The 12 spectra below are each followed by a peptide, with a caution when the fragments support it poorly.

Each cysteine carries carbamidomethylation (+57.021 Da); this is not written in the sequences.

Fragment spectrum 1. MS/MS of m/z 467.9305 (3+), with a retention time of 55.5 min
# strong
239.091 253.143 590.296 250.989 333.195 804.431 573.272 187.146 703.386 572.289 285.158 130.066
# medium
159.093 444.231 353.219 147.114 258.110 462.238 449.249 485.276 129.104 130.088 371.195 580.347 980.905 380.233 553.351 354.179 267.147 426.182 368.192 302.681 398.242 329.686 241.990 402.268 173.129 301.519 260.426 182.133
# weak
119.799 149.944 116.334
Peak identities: 147.11 = y1; 333.20 = y2; 462.24 = y3; 590.30 = y4; 703.39 = y5; 804.43 = y6; 285.16 = b3; 398.24 = b4; 485.28 = b5; 129.10 = y1-18; 130.09 = y1-17; 444.23 = y3-18; 572.29 = y4-18; 573.27 = y4-17; 267.15 = b3-18; 380.23 = b4-18; 580.35 = b6-18; 258.11 = int(QE); 371.20 = int(LQE); 159.09 = immonium W
Ranking:
  QGVISLTLQEWK (almost certain, 99%)
Mods: none
Calculated mass: 1400.7664 Da
Matched intensity: 50%

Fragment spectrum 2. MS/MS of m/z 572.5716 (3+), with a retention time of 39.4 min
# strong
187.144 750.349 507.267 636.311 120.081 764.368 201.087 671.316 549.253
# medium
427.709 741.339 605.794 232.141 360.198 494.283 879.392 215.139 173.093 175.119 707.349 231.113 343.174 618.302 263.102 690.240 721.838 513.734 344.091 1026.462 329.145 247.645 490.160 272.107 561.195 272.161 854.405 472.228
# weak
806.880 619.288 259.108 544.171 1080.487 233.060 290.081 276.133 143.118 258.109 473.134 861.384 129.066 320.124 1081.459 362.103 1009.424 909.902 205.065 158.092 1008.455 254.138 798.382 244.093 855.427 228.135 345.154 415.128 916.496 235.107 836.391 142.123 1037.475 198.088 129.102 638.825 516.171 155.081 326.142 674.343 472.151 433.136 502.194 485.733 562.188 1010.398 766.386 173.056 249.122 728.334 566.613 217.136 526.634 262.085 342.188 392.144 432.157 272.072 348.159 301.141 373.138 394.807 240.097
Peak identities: 175.12 = y1; 232.14 = y2; 360.20 = y3; 507.27 = y4; 254.14 = y4^2+; 636.31 = y5; 707.35 = y6; 764.37 = y7; 879.39 = y8; 1026.46 = y9; 513.73 = y9^2+; 201.09 = b2; 490.16 = b4; 561.20 = b5; 690.24 = b6; 158.09 = y1-17; 342.19 = y3-18; 343.17 = y3-17; 618.30 = y5-18; 619.29 = y5-17; 861.38 = y8-18; 1008.46 = y9-18; 472.15 = b4-18; 473.13 = b4-17; 544.17 = b5-17; 173.09 = a2; 129.07 = int(GA); 173.06 = int(DG); 235.11 = int(FD-28); 240.10 = int(GAE-18); 244.09 = int(DGA); 258.11 = int(GAE); 262.09 = int(Q[Deamidated]C-28); 263.10 = int(FD); 276.13 = int(FQ); 290.08 = int(Q[Deamidated]C); 320.12 = int(FDG); 373.14 = int(DGAE); 392.14 = int(EFD); 120.08 = immonium F
Ranking:
  AEQ[Deamidated]CAEFDGAEFQGR (almost certain, 99%)
Mods: deamidation on Q3
Calculated mass: 1714.6893 Da
Matched intensity: 49%

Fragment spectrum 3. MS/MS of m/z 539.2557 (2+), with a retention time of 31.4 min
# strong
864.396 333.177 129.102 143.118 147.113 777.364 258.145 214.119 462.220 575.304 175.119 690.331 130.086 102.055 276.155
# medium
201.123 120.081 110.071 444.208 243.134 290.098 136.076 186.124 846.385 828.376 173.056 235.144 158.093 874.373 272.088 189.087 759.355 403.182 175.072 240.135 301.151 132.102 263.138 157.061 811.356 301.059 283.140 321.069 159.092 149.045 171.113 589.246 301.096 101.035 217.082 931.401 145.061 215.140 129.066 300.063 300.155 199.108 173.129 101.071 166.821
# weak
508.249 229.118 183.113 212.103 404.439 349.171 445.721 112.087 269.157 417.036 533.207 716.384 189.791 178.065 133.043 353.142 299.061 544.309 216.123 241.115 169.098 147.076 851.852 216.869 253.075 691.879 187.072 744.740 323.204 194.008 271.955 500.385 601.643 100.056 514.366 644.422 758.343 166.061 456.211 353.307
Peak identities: 147.11 = y1; 276.16 = y2; 333.18 = y3; 462.22 = y4; 575.30 = y5; 690.33 = y6; 777.36 = y7; 864.40 = y8; 101.04 = b1; 214.12 = b2; 301.15 = b3; 931.40 = b9; 129.10 = y1-18; 130.09 = y1-17; 258.15 = y2-18; 444.21 = y4-18; 759.36 = y7-18; 846.39 = y8-18; 283.14 = b3-18; 186.12 = a2; 147.08 = int(SS-28); 157.06 = int(SS-18); 173.13 = int(LS-28); 175.07 = int(SS); 183.11 = int(LS-18); 187.07 = int(EG); 201.12 = int(LS); 215.14 = int(LE-28); 229.12 = int(DL); 243.13 = int(LE); 272.09 = int(SSD-18); 290.10 = int(SSD); 300.16 = int(LEG); 403.18 = int(LSSD); 102.06 = immonium E
Ranking:
  [Carbamyl]-GLSSDLEGEK (almost certain, 99%)
Mods: carbamylation on the N-terminus
Calculated mass: 1076.4986 Da
Matched intensity: 62%

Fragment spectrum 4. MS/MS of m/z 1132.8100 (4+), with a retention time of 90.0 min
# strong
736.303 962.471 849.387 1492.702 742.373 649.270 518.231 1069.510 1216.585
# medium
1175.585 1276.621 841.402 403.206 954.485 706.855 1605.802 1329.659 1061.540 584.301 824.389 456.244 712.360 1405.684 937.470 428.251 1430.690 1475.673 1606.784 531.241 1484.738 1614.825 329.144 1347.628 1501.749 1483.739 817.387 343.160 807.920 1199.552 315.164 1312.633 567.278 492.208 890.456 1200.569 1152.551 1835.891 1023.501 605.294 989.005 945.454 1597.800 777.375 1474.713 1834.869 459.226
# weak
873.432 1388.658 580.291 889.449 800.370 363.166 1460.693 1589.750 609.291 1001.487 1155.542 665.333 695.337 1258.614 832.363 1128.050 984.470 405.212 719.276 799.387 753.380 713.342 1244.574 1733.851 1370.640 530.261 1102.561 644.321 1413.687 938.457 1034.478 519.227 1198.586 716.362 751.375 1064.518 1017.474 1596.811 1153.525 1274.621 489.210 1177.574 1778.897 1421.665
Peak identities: 403.21 = y3; 518.23 = y4; 649.27 = y5; 736.30 = y6; 849.39 = y7; 962.47 = y8; 1061.54 = y9; 1175.59 = y10; 1276.62 = y11; 1405.68 = y12; 1492.70 = y13; 1605.80 = y14; 1733.85 = y15; 1834.87 = y16; 343.16 = b3; 456.24 = b4; 584.30 = b5; 712.36 = b6; 841.40 = b7; 954.49 = b8; 1069.51 = b9; 1216.59 = b10; 1329.66 = b11; 1501.75 = b13; 1614.83 = b14; 719.28 = y6-17; 832.36 = y7-17; 945.45 = y8-17; 1258.61 = y11-18; 1388.66 = y12-17; 1475.67 = y13-17; 567.28 = b5-17; 695.34 = b6-17; 937.47 = b8-17; 1199.55 = b10-17; 1312.63 = b11-17; 1413.69 = b12-17; 1483.74 = b13-18; 1484.74 = b13-17; 1596.81 = b14-18; 1597.80 = b14-17; 315.16 = a3; 428.25 = a4; 1128.05 = precursor-18^4+; 329.14 = int(QAE); 363.17 = int(YQA); 405.21 = int(LYQ); 489.21 = int(QMQT); 492.21 = int(YQAE)
Ranking:
  LDNLQQEIDFLTALYQAELSQMQTQISETNVILSMDNNR as its M+1 isotope (highly likely, 85%)
Mods: none
Calculated mass: 4526.1945 Da
Matched intensity: 73%

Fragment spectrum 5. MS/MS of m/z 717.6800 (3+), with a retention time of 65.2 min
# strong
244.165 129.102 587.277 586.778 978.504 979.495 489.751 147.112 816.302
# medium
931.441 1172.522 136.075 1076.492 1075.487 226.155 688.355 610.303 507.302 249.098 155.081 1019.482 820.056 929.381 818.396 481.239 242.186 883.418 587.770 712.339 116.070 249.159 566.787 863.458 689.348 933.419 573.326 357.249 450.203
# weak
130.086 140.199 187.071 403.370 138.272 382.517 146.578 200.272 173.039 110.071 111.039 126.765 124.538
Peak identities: 147.11 = y1; 244.17 = y2; 357.25 = y3; 573.33 = y5; 688.36 = y6; 931.44 = y8; 1075.49 = y10; 1172.52 = y11; 586.78 = y11^2+; 242.19 = b2; 507.30 = b4; 863.46 = b7; 978.50 = b8; 489.75 = b8^2+; 566.79 = b10^2+; 610.30 = b11^2+; 129.10 = y1-18; 130.09 = y1-17; 226.16 = y2-18; 481.24 = b8-17^2+; 155.08 = int(PG); 110.07 = immonium H; 587.28 = y11^2+ 13C; 1076.49 = y10 13C
Ranking:
  IKQHLENDPGSNEDTDIPK as its M+1 isotope (highly likely, 90%)
Mods: none
Calculated mass: 2149.0287 Da
Matched intensity: 70%

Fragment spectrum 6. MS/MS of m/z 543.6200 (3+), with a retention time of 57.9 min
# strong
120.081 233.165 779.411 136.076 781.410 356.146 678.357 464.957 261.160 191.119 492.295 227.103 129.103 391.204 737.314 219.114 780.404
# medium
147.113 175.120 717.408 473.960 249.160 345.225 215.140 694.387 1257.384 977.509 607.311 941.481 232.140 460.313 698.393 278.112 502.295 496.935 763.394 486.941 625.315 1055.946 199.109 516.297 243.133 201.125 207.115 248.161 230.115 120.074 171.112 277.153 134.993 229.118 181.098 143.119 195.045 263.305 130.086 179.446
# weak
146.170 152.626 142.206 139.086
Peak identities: 175.12 = y1; 232.14 = y2; 345.23 = y3; 492.30 = y4; 678.36 = y6; 779.41 = y7; 977.51 = y9; 261.16 = b2; 233.17 = a2; 143.12 = int(LG-28); 171.11 = int(LG); 181.10 = int(PT-18); 199.11 = int(PT); 249.16 = int(IY-28); 277.15 = int(IY); 120.08 = immonium F; 136.08 = immonium Y
Ranking:
  LFIYN[Deamidated]PTTGEFLGR (about even, 55%)
  LFIYNPTTGEFLGR as its M+1 isotope (about even, 45%)
The 1 Da shift has two readings: isotope or deamidation.

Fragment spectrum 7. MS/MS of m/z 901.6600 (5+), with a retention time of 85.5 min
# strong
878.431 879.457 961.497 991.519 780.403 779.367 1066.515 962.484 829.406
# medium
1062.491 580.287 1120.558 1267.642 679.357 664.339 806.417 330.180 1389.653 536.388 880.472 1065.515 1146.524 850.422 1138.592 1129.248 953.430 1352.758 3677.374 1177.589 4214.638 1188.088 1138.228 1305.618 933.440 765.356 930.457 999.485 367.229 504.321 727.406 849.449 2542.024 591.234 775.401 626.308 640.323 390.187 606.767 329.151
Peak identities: 664.34 = y5; 779.37 = y6; 390.19 = y6^2+; 878.43 = y7; 991.52 = y8; 1177.59 = y9; 580.29 = y9-18^2+
Ranking:
  NLLEMTFECQNLGKLTTVQIGHDNSGLLAKWLVDCVMVR as its M+1 isotope (about even, 55%)

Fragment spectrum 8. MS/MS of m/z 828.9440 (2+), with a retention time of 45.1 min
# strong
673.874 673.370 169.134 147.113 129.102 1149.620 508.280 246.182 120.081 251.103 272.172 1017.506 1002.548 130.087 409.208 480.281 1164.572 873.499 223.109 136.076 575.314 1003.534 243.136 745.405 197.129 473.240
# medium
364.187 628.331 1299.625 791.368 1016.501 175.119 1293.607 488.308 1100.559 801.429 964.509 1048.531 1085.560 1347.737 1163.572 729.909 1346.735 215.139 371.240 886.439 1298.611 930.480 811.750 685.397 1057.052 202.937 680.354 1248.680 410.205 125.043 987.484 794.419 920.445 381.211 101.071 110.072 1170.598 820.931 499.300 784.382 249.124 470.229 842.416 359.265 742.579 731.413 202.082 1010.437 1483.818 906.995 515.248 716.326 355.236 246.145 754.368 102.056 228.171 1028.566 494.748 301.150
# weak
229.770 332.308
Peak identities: 147.11 = y1; 246.18 = y2; 359.27 = y3; 488.31 = y4; 745.41 = y6; 873.50 = y7; 1002.55 = y8; 1149.62 = y9; 575.31 = y9^2+; 1248.68 = y10; 673.37 = y11^2+; 729.91 = y12^2+; 409.21 = b4; 508.28 = b5; 784.38 = b7; 1298.61 = b11; 129.10 = y1-18; 130.09 = y1-17; 228.17 = y2-18; 381.21 = a4; 480.28 = a5; 473.24 = int(PVFE); 515.25 = int(EKQE); 101.07 = immonium Q; 102.06 = immonium E; 120.08 = immonium F; 673.87 = y11^2+ 13C
Ranking:
  [Gln->pyro-Glu]-QSLPVFEKQEEIVK (almost certain, 99%)
Mods: cyclisation to pyroglutamate on the N-terminus
Calculated mass: 1655.8770 Da
Matched intensity: 51%

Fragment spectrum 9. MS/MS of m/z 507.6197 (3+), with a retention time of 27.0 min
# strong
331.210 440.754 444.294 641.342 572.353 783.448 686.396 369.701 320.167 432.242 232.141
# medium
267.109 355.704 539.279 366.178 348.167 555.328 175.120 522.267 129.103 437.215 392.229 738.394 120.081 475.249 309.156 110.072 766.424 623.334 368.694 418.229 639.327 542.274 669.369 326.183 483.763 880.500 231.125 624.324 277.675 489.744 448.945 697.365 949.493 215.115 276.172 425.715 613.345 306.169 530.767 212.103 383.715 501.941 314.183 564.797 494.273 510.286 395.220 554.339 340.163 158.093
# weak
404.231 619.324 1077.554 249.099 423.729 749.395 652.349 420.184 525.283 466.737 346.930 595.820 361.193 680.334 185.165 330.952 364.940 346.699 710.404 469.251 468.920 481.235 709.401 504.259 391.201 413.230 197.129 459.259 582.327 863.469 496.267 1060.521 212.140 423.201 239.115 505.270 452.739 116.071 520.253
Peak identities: 175.12 = y1; 232.14 = y2; 331.21 = y3; 444.29 = y4; 572.35 = y5; 686.40 = y6; 783.45 = y7; 392.23 = y7^2+; 880.50 = y8; 440.75 = y8^2+; 623.33 = y11^2+; 276.17 = b2; 413.23 = b3; 542.27 = b4; 641.34 = b5; 738.39 = b6; 369.70 = b6^2+; 418.23 = b7^2+; 949.49 = b8; 475.25 = b8^2+; 1077.55 = b9; 539.28 = b9^2+; 595.82 = b10^2+; 158.09 = y1-17; 215.12 = y2-17; 314.18 = y3-17; 555.33 = y5-17; 669.37 = y6-17; 766.42 = y7-17; 383.72 = y7-17^2+; 863.47 = y8-17; 432.24 = y8-17^2+; 395.22 = b3-18; 466.74 = b8-17^2+; 1060.52 = b9-17; 530.77 = b9-17^2+; 613.35 = a5; 710.40 = a6; 501.94 = precursor-17^3+; 197.13 = int(VP); 212.10 = int(PN); 239.12 = int(HE-28); 249.10 = int(HE-18); 267.11 = int(HE); 309.16 = int(PPN); 340.16 = int(PNQ); 348.17 = int(HEV-18); 366.18 = int(HEV); 437.22 = int(PPNQ); 494.27 = int(KHEV); 110.07 = immonium H; 120.08 = immonium F
Ranking:
  FKHEVPPNQIVGR (almost certain, 99%)
Mods: none
Calculated mass: 1519.8259 Da
Matched intensity: 75%

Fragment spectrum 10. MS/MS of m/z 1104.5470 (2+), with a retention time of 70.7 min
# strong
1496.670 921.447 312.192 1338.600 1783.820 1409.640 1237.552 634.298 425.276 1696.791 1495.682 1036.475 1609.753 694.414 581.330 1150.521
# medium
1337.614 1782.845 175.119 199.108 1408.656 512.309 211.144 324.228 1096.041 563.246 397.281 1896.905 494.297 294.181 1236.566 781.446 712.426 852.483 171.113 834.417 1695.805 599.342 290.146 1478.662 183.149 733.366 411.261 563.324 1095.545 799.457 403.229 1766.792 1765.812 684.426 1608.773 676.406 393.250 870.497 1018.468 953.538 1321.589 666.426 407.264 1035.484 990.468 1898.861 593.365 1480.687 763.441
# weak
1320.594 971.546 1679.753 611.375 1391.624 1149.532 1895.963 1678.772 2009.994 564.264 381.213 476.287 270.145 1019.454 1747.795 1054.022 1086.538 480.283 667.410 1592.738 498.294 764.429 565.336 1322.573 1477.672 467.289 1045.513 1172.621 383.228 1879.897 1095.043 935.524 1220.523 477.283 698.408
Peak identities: 175.12 = y1; 290.15 = y2; 403.23 = y3; 634.30 = y5; 733.37 = y6; 834.42 = y7; 921.45 = y8; 1036.48 = y9; 1150.52 = y10; 1237.55 = y11; 1338.60 = y12; 1409.64 = y13; 1496.67 = y14; 1609.75 = y15; 1696.79 = y16; 1783.82 = y17; 1896.91 = y18; 2009.99 = y19; 1054.02 = y20^2+; 199.11 = b2; 312.19 = b3; 425.28 = b4; 512.31 = b5; 599.34 = b6; 712.43 = b7; 799.46 = b8; 870.50 = b9; 971.55 = b10; 1172.62 = b12; 1018.47 = y9-18; 1019.45 = y9-17; 1220.52 = y11-17; 1320.59 = y12-18; 1391.62 = y13-18; 1478.66 = y14-18; 1592.74 = y15-17; 1678.77 = y16-18; 1679.75 = y16-17; 1765.81 = y17-18; 1766.79 = y17-17; 1879.90 = y18-17; 1045.51 = y20-17^2+; 294.18 = b3-18; 407.26 = b4-18; 494.30 = b5-18; 581.33 = b6-18; 694.41 = b7-18; 781.45 = b8-18; 852.48 = b9-18; 953.54 = b10-18; 171.11 = a2; 397.28 = a4; 684.43 = a7; 1095.55 = precursor-18^2+; 1096.04 = precursor-17^2+; 183.15 = int(PL-28); 211.14 = int(PL); 324.23 = int(PLL); 411.26 = int(PLLS); 498.29 = int(PLLSS); 611.38 = int(PLLSSL); 1321.59 = y12-18 13C
Ranking:
  TPLLSSLSATSNN[Deamidated]STVACIDR (almost certain, 98%)
Mods: deamidation on N13
Calculated mass: 2207.0740 Da
Matched intensity: 81%

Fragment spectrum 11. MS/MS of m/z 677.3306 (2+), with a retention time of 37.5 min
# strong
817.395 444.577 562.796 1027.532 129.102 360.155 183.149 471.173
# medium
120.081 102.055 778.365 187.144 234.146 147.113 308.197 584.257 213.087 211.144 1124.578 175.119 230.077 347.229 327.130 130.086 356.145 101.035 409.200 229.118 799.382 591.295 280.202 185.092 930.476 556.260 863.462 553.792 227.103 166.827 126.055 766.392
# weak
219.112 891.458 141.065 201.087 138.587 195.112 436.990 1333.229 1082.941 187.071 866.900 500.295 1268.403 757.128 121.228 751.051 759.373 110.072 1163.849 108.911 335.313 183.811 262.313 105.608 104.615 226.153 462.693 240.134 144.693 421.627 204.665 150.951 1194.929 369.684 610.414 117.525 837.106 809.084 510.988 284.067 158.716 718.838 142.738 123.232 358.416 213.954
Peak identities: 147.11 = y1; 234.15 = y2; 347.23 = y3; 591.30 = y5; 817.40 = y7; 409.20 = y7^2+; 930.48 = y8; 1027.53 = y9; 1124.58 = y10; 562.80 = y10^2+; 101.04 = b1; 230.08 = b2; 327.13 = b3; 129.10 = y1-18; 130.09 = y1-17; 799.38 = y7-18; 553.79 = y10-18^2+; 308.20 = int(PPL); 356.15 = int(PEE); 471.17 = int(PEED); 584.26 = int(PEEDL); 102.06 = immonium E
Ranking:
  [Carbamyl]-GEPPLPEEDLSK (almost certain, 99%)
Mods: carbamylation on the N-terminus
Calculated mass: 1352.6460 Da
Matched intensity: 50%

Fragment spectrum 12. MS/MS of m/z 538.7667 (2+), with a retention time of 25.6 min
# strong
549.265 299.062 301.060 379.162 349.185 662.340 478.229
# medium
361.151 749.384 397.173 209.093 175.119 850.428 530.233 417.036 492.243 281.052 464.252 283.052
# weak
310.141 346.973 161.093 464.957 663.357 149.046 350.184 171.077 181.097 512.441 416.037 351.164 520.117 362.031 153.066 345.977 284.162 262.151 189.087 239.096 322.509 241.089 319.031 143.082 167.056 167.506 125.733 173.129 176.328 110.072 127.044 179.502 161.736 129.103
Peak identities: 175.12 = y1; 262.15 = y2; 349.19 = y3; 478.23 = y4; 549.27 = y5; 662.34 = y6; 749.38 = y7; 850.43 = y8; 209.09 = b2-18; 310.14 = b3-18; 397.17 = b4-18; 161.09 = int(TS-28); 171.08 = int(TS-18); 189.09 = int(TS)
Ranking:
  EPTSIAESSR (almost certain, 99%)
Mods: none
Calculated mass: 1075.5146 Da
Matched intensity: 49%

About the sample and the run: Sample from Homo sapiens. The digest was prepared with trypsin. How were the ions fragmented? By HCD.